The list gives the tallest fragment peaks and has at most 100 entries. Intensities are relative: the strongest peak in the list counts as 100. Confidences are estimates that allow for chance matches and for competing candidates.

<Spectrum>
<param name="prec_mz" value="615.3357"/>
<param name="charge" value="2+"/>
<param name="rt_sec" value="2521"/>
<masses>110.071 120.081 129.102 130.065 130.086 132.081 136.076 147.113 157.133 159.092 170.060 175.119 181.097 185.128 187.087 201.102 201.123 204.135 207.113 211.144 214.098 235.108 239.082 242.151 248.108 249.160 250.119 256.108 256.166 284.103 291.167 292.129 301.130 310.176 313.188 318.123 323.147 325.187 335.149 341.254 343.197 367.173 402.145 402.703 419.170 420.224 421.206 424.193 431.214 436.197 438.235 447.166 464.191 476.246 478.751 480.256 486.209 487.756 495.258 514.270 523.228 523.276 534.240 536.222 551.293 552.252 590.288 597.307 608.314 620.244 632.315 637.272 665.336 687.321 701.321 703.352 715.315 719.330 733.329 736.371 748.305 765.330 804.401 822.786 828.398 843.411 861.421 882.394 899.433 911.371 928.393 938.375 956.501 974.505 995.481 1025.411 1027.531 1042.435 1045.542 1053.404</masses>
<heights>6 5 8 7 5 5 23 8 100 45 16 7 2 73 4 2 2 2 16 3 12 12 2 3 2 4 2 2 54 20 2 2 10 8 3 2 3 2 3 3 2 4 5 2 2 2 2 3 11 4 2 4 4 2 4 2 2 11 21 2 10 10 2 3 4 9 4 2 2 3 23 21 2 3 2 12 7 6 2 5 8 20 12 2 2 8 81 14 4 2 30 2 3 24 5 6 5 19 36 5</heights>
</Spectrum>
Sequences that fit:
- AIAIGTAHGQYK - firm
Modified residues: none; Calculated mass: 1228.6564 Da; Mass error: +0.3 ppm; Neutral mass: 1228.657 Da; Stretches of unproven order: A1-I2
Matched peaks:
immonium H 110.071
y1-H2O 129.102
y1-NH3 130.086
immonium Y 136.076
y1 147.113
a2 157.133
b2 185.128
AIG internal 242.151
b3 256.166
QY internal 292.129
y2 310.176
HGQ internal 323.147
AIGT internal 343.197
GTAH internal 367.173
y7^2 402.703
y3-H2O 420.224
y3-NH3 421.206
y8^2 431.214
y3 438.235
y9-H2O^2 478.751
HGQY internal 486.209
y9^2 487.756
y4 495.258
y10-H2O^2 514.270
y10^2 523.276
y5 632.315
y6 703.352
y7 804.401
y8-H2O 843.411
y8 861.421
y9-H2O 956.501
y9 974.505
y10-H2O 1027.531
y10 1045.542

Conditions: Peptides were produced with trypsin as the protease. Run on Orbitrap Exploris 480, fragmented with HCD.